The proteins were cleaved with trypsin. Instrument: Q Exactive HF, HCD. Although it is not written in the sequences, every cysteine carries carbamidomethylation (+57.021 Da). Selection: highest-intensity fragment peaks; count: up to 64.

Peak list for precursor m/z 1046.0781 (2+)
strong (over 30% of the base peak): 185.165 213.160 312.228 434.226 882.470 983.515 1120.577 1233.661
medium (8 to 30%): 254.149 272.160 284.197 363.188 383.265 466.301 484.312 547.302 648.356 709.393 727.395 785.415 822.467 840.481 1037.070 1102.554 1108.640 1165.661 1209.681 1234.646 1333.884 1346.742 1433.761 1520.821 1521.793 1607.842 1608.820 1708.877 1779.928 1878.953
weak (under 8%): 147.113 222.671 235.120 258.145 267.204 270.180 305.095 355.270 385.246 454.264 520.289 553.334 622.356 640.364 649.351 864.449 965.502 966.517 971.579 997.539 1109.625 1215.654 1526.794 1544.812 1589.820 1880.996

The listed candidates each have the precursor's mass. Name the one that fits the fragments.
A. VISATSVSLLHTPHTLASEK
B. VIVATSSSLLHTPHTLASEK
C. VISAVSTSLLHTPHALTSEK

Chosen: B (VIVATSSSLLHTPHTLASEK). How many b and y ions match? 16 for A, 23 for B and 14 for C.

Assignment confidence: 0.99
Fragment ions: 147.113: y1 | 185.165: a2 | 213.160: b2 | 235.120: int(PH) | 254.149: int(VAT-H2O) | 258.145: y2-H2O | 272.160: int(VAT) | 284.197: int(IVA) | 312.228: b3 | 355.270: a4 | 363.188: y3 | 383.265: b4 | 385.246: int(IVAT) | 434.226: y4 | 466.301: b5-H2O | 484.312: b5 | 520.289: int(PHTLA) | 547.302: y5 | 553.334: b6-H2O | 640.364: b7-H2O | 648.356: y6 | 727.395: b8-H2O | 785.415: y7 | 840.481: b9-H2O | 864.449: y8-H2O | 882.470: y8 | 965.502: y9-H2O | 971.579: b10 | 983.515: y9 | 1037.070: precursor-H2O 2+ | 1102.554: y10-H2O | 1108.640: b11 | 1120.577: y10 | 1209.681: b12 | 1215.654: y11-H2O | 1233.661: y11 | 1346.742: y12 | 1433.761: y13 | 1520.821: y14 | 1589.820: y15-H2O | 1607.842: y15 | 1708.877: y16 | 1779.928: y17